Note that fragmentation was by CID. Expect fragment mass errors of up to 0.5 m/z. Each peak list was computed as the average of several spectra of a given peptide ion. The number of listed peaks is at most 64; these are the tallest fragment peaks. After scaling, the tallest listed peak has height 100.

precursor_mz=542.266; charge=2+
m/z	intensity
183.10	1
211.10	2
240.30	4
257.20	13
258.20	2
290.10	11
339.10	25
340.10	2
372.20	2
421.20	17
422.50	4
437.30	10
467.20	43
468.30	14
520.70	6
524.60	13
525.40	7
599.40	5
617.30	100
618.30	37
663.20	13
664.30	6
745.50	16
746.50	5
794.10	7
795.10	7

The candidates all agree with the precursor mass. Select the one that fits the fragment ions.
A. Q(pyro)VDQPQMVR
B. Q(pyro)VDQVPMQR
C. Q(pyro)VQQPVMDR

C, peptide Q(pyro)VQQPVMDR. Matched ions (b and y): 2 for A, 2 for B and 11 for C.

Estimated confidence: very high, 99%
Interpreted peaks:
y2: 290.10
y3: 421.20
y5: 617.30
y6: 745.50
y7^2: 437.30
b2: 211.10
b3: 339.10
b4: 467.20
b6: 663.20
y5-H2O: 599.40
a2: 183.10
b4 M+1: 468.30
y5 M+1: 618.30
b6 M+1: 664.30
y6 M+1: 746.50